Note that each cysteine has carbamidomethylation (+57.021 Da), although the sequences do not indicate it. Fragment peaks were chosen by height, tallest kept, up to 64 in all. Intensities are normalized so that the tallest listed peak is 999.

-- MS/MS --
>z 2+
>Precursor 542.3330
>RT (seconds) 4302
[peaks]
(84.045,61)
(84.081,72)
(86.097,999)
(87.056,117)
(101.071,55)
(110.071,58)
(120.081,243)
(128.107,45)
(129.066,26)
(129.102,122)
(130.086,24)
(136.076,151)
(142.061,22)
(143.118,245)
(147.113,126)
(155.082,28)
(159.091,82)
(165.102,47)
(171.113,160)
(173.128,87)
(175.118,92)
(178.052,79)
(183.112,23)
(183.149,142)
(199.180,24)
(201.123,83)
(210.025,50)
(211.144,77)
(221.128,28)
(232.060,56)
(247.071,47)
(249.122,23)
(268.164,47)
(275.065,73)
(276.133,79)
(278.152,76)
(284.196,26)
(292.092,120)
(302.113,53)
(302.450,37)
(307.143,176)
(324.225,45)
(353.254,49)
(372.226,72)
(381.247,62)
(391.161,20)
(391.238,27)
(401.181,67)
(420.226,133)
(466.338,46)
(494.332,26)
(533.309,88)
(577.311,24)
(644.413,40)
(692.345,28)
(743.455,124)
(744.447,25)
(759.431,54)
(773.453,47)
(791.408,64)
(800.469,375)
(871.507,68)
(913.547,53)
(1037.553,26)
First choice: GLIGPLIICK (0.50); or GLIGPLLICK (0.50)
Mass alone cannot separate the I and L versions.
Measured neutral mass: 1082.651 Da
Fragment ions (first sequence): 84.081 = imm(K-NH3), 86.097 = imm(L/I), 129.102 = y1-H2O, 130.086 = y1-NH3, 143.118 = a2, 147.113 = y1, 155.082 = int. GP, 171.113 = b2, 183.149 = int. PL-CO, 211.144 = int. PL, 268.164 = int. IGP, 284.196 = b3, 307.143 = y2, 324.225 = int. PLI, 372.226 = y6++, 381.247 = int. LIGP, 420.226 = y3, 533.309 = y4, 800.469 = y7, 913.547 = y8

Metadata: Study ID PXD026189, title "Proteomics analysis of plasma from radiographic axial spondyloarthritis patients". Sample organism: Homo sapiens. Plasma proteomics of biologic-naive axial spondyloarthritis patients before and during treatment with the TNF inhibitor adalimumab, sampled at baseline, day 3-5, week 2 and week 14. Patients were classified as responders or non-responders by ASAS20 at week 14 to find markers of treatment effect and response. Plasma depleted of six abundant proteins (Hu6 affinity cartridge), short SDS-PAGE migration, single band excised, trypsin digestion, label-free LC-MS/MS on Q Exactive HF. Conditions of this sample: material: depleted plasma; time: baseline; treatment: none (pre-treatment); clinical group: axial spondyloarthritis, non-responder. Digest: trypsin. For these measurements the instrument was Q Exactive HF.